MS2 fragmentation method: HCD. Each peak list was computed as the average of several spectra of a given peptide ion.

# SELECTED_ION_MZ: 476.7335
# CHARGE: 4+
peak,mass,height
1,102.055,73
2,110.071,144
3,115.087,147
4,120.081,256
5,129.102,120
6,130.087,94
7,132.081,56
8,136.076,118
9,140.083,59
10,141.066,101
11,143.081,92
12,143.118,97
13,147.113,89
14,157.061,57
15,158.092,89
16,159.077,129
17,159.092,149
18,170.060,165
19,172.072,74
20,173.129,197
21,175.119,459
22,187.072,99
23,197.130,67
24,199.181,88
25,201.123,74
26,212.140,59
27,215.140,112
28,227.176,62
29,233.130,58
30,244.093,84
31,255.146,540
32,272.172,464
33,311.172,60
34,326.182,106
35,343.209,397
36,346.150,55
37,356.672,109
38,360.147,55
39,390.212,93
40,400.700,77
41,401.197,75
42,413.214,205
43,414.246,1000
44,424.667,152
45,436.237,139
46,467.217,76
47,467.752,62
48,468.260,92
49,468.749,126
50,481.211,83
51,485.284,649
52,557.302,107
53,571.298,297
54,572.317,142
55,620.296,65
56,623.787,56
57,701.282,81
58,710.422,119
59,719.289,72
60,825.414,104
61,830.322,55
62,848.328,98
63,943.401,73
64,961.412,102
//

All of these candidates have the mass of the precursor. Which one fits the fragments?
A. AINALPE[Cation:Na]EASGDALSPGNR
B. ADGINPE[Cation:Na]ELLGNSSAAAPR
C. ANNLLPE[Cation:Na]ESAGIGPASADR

Choice B (ADGINPE[Cation:Na]ELLGNSSAAAPR). Matched b and y ion counts: 1 for A, 8 for B and 2 for C.

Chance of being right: 99%
Peaks accounted for: y4 (414.246); y5 (485.284); y2-NH3 (255.146); y2 (272.172); y1 (175.119); y3 (343.209); int. AA-CO (115.087); y6 (572.317); a2 (159.077); y3-NH3 (326.182); b2 (187.072); y5-NH3 (468.260); int. AA (143.081); y1-NH3 (158.092); int. LL-CO (199.181); b3 (244.093); b7-H2O (701.282); int. GN (172.072); immonium E (102.055); int. LL (227.176); int. AAAP (311.172); int. NSSA (360.147)